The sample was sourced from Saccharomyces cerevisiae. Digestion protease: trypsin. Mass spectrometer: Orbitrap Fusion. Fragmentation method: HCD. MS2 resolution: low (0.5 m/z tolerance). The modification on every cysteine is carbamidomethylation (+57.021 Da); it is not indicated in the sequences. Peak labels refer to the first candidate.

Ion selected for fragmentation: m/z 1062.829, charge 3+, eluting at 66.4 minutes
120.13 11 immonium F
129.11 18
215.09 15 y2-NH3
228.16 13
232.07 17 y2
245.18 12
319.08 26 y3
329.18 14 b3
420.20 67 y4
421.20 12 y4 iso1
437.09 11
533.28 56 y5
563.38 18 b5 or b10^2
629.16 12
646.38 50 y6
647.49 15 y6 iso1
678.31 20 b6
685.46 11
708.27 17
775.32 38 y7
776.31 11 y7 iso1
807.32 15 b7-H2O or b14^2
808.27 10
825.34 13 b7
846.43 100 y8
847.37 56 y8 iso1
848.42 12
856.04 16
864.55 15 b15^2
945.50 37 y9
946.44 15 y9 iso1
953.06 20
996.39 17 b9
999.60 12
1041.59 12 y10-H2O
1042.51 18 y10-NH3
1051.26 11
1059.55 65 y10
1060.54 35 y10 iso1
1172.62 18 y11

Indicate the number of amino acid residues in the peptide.
Its length is 29 residues.

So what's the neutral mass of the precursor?
With 1.00728 as the proton mass, (m/z − 1.00728) × 3 = 3185.465 Da.

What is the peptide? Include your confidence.
  KLSSFDFGNENEDEDEGTLNVAEIITSGR: 99%

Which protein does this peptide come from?
Actin-like protein ARP9 (ARP9, Q05123), residues 228 to 256.

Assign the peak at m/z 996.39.
The annotation at m/z 996.39 is b9, which stands for the first 9 residues (KLSSFDFGN), charge 1+.

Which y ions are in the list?
y2, y3, y4, y5, y6, y7, y8, y9, y10 and y11.

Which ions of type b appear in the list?
b3, b6, b7, b9 and b15.